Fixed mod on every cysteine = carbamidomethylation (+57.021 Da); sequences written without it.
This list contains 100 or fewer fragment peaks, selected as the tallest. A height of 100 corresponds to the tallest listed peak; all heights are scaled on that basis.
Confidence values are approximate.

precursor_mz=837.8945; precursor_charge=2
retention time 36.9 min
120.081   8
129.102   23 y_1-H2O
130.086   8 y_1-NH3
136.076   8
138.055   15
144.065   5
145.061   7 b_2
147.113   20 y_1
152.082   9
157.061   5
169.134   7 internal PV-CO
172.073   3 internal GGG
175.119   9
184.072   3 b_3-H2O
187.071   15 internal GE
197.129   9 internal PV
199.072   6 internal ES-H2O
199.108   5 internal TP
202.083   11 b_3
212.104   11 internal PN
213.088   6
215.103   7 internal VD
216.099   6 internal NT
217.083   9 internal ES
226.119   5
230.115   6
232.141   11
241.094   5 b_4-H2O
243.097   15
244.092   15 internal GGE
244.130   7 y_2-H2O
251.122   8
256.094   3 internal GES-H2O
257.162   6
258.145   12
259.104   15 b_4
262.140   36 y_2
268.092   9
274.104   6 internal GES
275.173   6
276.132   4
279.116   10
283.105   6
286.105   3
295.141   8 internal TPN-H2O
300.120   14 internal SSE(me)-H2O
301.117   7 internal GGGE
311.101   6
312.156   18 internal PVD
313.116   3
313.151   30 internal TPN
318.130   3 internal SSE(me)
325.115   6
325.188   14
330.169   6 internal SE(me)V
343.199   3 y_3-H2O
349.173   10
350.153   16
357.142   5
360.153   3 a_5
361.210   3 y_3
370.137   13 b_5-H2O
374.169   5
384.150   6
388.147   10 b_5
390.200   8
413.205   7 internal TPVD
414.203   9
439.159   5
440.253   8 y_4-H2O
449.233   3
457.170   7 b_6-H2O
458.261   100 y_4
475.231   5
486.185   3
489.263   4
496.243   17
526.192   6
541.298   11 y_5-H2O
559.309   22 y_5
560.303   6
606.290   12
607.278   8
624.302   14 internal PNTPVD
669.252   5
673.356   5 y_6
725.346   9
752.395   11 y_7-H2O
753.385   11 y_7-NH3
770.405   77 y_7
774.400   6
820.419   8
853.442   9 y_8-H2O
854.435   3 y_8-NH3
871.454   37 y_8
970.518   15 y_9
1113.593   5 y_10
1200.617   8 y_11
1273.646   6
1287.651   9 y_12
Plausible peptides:
  SGGGESSE(me)VTPNTPVDK: very likely, 90%
Mods: methylation on E8
Chemical formula: C68H111N19O30
Theoretical neutral mass: 1673.7744 Da
Error: +0.0 ppm
Matched intensity: 67%
Cleavages seen: 15 of 16
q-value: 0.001
Organism: Treponema denticola
Residues whose order the peaks leave open: S1-G2

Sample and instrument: The analysed material came from Treponema denticola ATCC 35405. Sample details: strain: ATCC 35405. Proteolysis: trypsin. Data were collected with HCD fragmentation on Q Exactive.